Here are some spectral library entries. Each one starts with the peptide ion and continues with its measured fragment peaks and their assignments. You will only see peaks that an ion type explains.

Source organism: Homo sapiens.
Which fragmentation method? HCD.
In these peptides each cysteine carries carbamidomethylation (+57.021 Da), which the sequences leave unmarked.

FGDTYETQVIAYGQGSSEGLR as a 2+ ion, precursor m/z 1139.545
* moz=120.08; relInt=258; label=immonium F
* moz=136.08; relInt=202; label=immonium Y
* moz=175.12; relInt=187; label=y1
* moz=205.10; relInt=63; label=b2
* moz=217.08; relInt=83; label=int(DT)
* moz=230.12; relInt=93; label=int(TQ)
* moz=237.13; relInt=171; label=int(TY-CO)
* moz=265.12; relInt=167; label=int(TY)
* moz=274.11; relInt=92; label=int(GDT)
* moz=293.12; relInt=102; label=int(YE)
* moz=320.13; relInt=172; label=b3
* moz=345.23; relInt=570; label=y3
* moz=376.15; relInt=99; label=int(TYE-H2O)
* moz=394.17; relInt=81; label=int(TYE)
* moz=403.17; relInt=79; label=b4-H2O
* moz=421.18; relInt=90; label=b4
* moz=561.31; relInt=113; label=y5
* moz=566.22; relInt=89; label=b5-H2O
* moz=648.33; relInt=89; label=y6
* moz=695.28; relInt=78; label=b6-H2O
* moz=705.36; relInt=328; label=y7
* moz=796.33; relInt=71; label=b7-H2O
* moz=833.42; relInt=83; label=y8
* moz=873.42; relInt=68; label=y9-NH3
* moz=890.44; relInt=1000; label=y9
* moz=1041.47; relInt=90; label=b9
* moz=1053.51; relInt=700; label=y10
* moz=1124.54; relInt=992; label=y11
* moz=1237.63; relInt=665; label=y12
* moz=1336.70; relInt=264; label=y13
* moz=1464.76; relInt=114; label=y14
Certainty: 99%